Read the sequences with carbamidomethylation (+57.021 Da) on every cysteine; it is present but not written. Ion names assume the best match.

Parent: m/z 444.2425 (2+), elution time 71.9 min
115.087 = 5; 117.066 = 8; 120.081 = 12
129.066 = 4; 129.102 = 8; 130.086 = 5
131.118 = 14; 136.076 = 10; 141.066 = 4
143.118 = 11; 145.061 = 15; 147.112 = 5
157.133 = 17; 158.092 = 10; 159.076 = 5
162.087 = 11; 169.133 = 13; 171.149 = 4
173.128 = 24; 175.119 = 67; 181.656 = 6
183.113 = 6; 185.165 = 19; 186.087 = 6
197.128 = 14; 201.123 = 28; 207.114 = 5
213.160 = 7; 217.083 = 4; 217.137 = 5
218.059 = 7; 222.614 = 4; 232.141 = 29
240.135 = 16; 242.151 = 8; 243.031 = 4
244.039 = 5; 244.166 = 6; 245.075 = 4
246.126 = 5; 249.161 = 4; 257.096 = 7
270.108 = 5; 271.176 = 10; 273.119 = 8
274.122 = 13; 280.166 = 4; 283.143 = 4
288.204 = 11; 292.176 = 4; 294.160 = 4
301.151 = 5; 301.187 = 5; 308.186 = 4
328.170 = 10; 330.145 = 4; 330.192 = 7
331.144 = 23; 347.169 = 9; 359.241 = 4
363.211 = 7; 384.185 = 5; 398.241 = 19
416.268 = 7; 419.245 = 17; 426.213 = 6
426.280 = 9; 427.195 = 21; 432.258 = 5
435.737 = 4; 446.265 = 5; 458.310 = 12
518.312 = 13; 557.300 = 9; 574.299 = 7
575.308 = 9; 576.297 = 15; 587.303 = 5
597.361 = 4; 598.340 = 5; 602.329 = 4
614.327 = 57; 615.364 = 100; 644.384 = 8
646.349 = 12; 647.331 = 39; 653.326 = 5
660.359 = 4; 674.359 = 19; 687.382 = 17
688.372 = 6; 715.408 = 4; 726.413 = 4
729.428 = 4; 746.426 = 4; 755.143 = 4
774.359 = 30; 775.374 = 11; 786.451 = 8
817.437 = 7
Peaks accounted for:
- 175.119: y1 +R
- 288.204: y2 +I
- 419.245: y3 +M
- 518.312: y4 +V
- 615.364: y5 +P
- 308.186: y5^2
- 145.061: b2 +SG
- 273.119: b3 +Q
- 158.092: y1-NH3
- 271.176: y2-NH3
- 598.340: y5-NH3
- 117.066: a2
- 328.170: internal-PVM
What it could be:
* SGQPVMIR (confidence 99%)
Formula: C37H66N12O11S; Share of listed intensity explained: 25%; Bond coverage: 6 of 7; Protein: Uncharacterized protein (A4S10_01059, A0A066RVX7); Stretches of unproven order: S1-G2
Further peaks fit a co-eluting peptide: LCGLPGDR/2 at m/z 444.22, with b2 274.122, b3 331.144, y3 347.169, y6 614.327, y7 774.359

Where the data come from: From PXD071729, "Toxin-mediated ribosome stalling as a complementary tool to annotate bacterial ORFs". The sample was prepared from Mycobacterium tuberculosis H37Rv. Proteins were cut into peptides with trypsin. Spectrometer: Orbitrap Eclipse.